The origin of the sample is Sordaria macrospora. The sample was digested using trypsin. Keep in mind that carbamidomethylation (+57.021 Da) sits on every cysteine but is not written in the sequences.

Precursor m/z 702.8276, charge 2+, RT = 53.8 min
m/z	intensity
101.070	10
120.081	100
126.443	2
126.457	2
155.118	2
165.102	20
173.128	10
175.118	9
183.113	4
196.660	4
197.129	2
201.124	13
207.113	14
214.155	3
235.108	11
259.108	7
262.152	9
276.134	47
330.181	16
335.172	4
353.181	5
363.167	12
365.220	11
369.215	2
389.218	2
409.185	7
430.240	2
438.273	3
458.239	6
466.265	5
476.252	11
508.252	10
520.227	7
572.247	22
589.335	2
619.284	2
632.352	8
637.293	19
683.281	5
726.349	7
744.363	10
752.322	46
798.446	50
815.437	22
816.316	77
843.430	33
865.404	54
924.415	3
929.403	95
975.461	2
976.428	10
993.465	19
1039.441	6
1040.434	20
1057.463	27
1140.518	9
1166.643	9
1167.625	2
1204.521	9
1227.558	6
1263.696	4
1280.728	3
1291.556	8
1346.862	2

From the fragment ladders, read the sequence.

For the precursor at m/z 702.8276 in charge state 2+, the neutral mass is 1403.641 Da.

The y ions, taken from the C-terminus, build up from water plus a proton (19.018):
y1 175.118: +156.100 = R
y2 262.152: +87.034 = S
y3 409.185: +147.033 = M(+15.99)
y4 572.247: +163.062 = Y
y6 816.316: +244.069 = a gap that may be D + E, or M(+15.99) + P (this step gives no order)
y7 929.403: +113.087 = L/I
y8 1057.463: +128.060 = Q
y9 1204.521: +147.058 = F
y10 1291.556: +87.035 = S
Whole peptide (MH+) minus the last y ion: 113.09 = L/I

The b-ion series, read from the N-terminus, with a start of 1.007 (one proton):
b2 201.124: +200.117 = a gap that may be L/I + S, or T + V (this step gives no order)
b4 476.252: +275.128 = a gap that may be F + Q, or K + M(+15.99) (this step gives no order)
b5 589.335: +113.083 = L/I

So far the sequence reads LSFQL[gap 244.069]YM[Oxidation]SR, with masses in place of the unread parts. I and L are not distinguished.

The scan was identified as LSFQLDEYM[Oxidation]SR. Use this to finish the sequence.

Gap 244.069 -> DE (244.070)
Its calculated mass is 1403.639 Da, and the precursor gives 1403.641.

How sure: 99%
Peak labels: Imm-Q (101.070), Imm-F (120.081), a2 (173.128), y1 (175.118), b2-H2O (183.113), b2 (201.124), int SF-CO (207.113), int SF (235.108), y2 (262.152), int FQ (276.134), b3-H2O (330.181), int SFQ (363.167), int FQL (389.218), y3 (409.185), b4-H2O (458.239), b4 (476.252), y4-CH4SO (508.252), y8-H2O++ (520.227), y4 (572.247), b5 (589.335), y5-CH4SO (637.293), y5-H2O (683.281), y6-CH4SO (752.322), y6 (816.316), y7-CH4SO (865.404), y7 (929.403), y8-CH4SO (993.465), y8-H2O (1039.441), y8-NH3 (1040.434), y8 (1057.463), y9 (1204.521), y10-CH4SO (1227.558), y10 (1291.556)
Probably co-isolated: RSDAAGVSVPPSALPSALPSAR (3+), giving y4 (430.240), b8 (744.363), y8 (798.446), b9 (843.430), y12 (1166.643), y13 (1263.696)